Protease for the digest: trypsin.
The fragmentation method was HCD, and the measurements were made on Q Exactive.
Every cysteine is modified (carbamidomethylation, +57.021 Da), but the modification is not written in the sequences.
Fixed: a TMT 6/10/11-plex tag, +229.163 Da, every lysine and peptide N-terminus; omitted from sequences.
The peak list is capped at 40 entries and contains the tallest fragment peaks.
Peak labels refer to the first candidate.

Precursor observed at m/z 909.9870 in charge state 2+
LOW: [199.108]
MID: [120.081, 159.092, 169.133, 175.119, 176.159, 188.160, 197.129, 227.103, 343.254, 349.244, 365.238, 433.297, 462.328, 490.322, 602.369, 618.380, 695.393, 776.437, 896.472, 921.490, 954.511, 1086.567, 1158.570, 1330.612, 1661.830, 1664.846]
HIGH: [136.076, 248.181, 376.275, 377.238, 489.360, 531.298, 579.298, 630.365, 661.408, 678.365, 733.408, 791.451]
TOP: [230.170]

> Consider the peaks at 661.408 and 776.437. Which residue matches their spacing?
Observed 115.029, residue mass 115.027, matched to aspartate (D).

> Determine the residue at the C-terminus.
It is lysine (K).

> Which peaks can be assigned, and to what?
y1+ +K (376.275) | y2+ +L (489.360) | y4+ +GN(+0.98) (661.408) | y5+ +D (776.437) | y7+ +YF (1086.567) | b1+ +F (377.238) | b2+ +L (490.322) | b3+ +Q (618.380) | b4+ +D (733.408) | b5+ +Y (896.472) | b7+ +FD (1158.570) | b9+ +GN(+0.98) (1330.612) | a1+ (349.244) | a2+ (462.328) | F immonium (120.081) | Y immonium (136.076) | tag ion (230.170)

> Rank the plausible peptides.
{"FLQDYFDGN(+0.98)LK": 0.99}

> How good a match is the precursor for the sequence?
The deviation from the calculated m/z of 909.9875 is -0.6 ppm.

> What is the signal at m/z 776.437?
The identity of the m/z 776.437 peak is y5+: the last 5 residues (DGNLK), charge 1+.

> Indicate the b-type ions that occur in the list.
b1, b2, b3, b4, b5, b7 and b9.